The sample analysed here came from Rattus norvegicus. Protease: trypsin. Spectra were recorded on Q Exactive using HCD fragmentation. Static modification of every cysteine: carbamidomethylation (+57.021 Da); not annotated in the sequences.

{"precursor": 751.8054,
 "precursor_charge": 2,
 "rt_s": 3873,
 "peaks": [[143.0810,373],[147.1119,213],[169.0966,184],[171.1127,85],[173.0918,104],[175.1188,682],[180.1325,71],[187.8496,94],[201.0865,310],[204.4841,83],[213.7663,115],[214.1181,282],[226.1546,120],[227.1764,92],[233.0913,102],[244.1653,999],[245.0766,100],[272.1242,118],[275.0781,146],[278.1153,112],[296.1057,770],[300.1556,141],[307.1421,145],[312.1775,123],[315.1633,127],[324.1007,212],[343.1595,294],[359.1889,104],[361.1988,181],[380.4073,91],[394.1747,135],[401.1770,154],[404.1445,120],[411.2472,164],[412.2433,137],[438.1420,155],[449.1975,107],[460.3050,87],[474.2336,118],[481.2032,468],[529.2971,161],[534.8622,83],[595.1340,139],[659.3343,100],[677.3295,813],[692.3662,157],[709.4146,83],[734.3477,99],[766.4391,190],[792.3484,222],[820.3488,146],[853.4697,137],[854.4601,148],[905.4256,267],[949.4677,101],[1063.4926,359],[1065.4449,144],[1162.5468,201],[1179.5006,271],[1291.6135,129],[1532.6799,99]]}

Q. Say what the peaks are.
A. 147.1119: y1; 307.1421: y2; 394.1747: y3; 481.2032: y4; 677.3295: y6; 792.3484: y7; 905.4256: y8; 1065.4449: y9; 1179.5006: y10; 324.1007: b2; 438.1420: b3; 296.1057: a2

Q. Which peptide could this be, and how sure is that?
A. CYNCLDPVSSCK
Match probability: 99%

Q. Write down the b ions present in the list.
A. b2 and b3.